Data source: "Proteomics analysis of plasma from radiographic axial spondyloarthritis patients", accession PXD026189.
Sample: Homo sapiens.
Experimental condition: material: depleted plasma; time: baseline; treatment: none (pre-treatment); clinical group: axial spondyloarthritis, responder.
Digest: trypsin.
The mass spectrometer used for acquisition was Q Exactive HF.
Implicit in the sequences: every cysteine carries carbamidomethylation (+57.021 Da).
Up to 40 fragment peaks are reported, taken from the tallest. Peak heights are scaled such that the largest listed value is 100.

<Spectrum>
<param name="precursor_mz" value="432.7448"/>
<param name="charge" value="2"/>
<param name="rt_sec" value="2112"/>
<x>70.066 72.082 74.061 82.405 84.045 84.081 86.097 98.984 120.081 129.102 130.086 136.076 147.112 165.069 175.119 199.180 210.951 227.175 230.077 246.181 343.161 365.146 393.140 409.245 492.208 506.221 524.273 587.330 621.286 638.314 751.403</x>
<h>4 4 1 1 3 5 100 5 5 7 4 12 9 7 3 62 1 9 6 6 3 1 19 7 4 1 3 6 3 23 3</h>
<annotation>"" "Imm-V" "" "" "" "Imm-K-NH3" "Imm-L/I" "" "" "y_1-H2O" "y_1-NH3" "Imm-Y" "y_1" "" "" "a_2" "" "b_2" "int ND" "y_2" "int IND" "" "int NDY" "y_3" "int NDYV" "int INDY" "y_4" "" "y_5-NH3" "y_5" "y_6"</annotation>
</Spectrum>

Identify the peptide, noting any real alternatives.
LINDYVK
Confidence: 99%

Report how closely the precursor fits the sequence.
m/z calculated: 432.7449. Resulting error: -0.3 ppm.

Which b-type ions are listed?
b2.